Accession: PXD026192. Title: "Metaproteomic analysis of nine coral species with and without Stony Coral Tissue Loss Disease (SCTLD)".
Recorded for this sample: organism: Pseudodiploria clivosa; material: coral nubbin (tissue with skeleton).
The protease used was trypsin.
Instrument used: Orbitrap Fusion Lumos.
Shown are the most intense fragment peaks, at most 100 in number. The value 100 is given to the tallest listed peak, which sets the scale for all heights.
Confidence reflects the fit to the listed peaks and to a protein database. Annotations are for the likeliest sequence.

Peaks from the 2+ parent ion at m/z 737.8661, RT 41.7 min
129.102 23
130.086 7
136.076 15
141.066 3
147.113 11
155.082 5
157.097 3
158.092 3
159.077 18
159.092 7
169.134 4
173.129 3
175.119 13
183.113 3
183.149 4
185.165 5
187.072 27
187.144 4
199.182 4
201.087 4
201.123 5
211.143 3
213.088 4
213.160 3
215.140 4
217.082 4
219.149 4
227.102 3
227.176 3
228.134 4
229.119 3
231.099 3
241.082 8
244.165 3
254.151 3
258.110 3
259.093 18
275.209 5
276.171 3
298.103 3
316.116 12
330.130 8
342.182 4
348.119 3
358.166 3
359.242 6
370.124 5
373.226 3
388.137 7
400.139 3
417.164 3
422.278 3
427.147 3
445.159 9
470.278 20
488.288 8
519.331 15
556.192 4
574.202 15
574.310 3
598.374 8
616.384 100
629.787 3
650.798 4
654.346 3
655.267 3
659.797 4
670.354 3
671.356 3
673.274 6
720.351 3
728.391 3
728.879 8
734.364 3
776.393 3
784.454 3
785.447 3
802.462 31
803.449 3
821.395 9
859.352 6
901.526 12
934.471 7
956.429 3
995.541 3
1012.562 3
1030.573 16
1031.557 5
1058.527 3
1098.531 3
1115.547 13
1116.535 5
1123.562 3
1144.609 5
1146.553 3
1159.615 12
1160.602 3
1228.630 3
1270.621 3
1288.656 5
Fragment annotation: 129.102 y1-H2O; 130.086 y1-NH3; 147.113 y1; 159.077 a2; 159.092 immonium W; 187.072 b2; 201.087 internal AE; 201.123 internal EV-CO; 229.119 internal EV; 231.099 internal EE-CO; 241.082 internal EE-H2O; 259.093 internal EE; 275.209 y2; 276.171 internal FK; 298.103 b3-H2O; 316.116 b3; 330.130 internal AEE; 342.182 internal PPF; 370.124 internal EEE-H2O; 373.226 internal PFK; 388.137 internal EEE; 417.164 a4; 422.278 y3; 427.147 b4-H2O; 445.159 b4; 470.278 internal PPFK; 519.331 y4; 556.192 b5-H2O; 574.202 b5; 616.384 y5; 655.267 b6-H2O; 671.356 y11-H2O++; 673.274 b6; 785.447 y6-NH3; 802.462 y6; 859.352 b7; 901.526 y7; 1012.562 y8-H2O; 1030.573 y8; 1159.615 y9; 1288.656 y10
Proposed sequence: DAEEEVWPPFKK [99%]
Elemental formula: C69H99N15O21
Theoretical neutral mass: 1473.7140 Da
Cleavages seen: 10 of 11
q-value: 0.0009
Precursor neutral mass: 1473.718 Da
Residues whose order the peaks leave open: D1-A2